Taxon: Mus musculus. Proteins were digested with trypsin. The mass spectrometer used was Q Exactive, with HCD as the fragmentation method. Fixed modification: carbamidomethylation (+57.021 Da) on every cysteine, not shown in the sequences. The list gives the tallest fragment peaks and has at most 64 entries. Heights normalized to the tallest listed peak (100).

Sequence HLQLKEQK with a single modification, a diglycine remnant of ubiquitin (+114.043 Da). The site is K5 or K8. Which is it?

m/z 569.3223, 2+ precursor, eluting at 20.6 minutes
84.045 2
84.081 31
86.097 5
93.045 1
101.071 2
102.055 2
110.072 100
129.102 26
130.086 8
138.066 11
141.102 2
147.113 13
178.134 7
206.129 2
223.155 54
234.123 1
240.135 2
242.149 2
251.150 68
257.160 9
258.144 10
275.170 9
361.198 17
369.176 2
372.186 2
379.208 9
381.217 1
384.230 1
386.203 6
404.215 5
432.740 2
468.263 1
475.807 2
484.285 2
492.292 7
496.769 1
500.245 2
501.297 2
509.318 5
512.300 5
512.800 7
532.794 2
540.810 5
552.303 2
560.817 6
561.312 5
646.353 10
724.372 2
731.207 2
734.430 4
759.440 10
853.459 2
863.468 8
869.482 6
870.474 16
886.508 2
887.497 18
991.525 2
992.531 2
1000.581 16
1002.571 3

y1 at 147.113, y2 at 275.170 and b6 at 863.468 will fit K5 but will not fit K8. The location is K5: HLQLK(+114.04)EQK.

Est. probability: 99%
Identified fragments: 84.045: immonium E-H2O, 84.081: immonium K-NH3, 86.097: immonium L/I, 101.071: immonium Q, 102.055: immonium E, 110.072: immonium H, 129.102: y1-H2O, 130.086: y1-NH3, 147.113: y1, 223.155: a2, 242.149: int LQ, 251.150: b2, 257.160: y2-H2O, 258.144: y2-NH3, 275.170: y2, 361.198: b3-H2O, 372.186: int K(+114.04)E, 379.208: b3, 386.203: y3-H2O, 404.215: y3, 484.285: int QLK(+114.04), 492.292: b4, 500.245: int K(+114.04)EQ, 560.817: p-NH3(2+), 646.353: y4, 734.430: b5, 759.440: y5, 863.468: b6, 869.482: y6-H2O, 870.474: y6-NH3, 887.497: y6, 991.525: b7, 992.531: b7 M+1, 1000.581: y7